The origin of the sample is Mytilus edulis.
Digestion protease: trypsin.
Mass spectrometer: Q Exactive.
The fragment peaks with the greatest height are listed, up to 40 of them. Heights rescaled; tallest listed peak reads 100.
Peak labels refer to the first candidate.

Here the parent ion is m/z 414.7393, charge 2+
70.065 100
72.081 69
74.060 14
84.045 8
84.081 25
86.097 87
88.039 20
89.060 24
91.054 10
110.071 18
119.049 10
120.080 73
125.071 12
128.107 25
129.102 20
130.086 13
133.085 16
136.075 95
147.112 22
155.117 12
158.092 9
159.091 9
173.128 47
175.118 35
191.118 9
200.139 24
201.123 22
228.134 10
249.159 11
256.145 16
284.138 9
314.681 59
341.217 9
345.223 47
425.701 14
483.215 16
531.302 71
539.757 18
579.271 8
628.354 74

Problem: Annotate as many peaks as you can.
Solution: {"175.118": "y1", "345.223": "y3", "531.302": "y4", "628.354": "y5", "314.681": "y5 2+", "201.123": "b2", "158.092": "y1-NH3", "173.128": "a2", "256.145": "int. PW-CO", "284.138": "int. PW", "70.065": "Imm-P", "72.081": "Imm-V", "74.060": "Imm-T", "86.097": "Imm-L/I", "159.091": "Imm-W"}

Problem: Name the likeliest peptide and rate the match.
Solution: VTPWGLR - very likely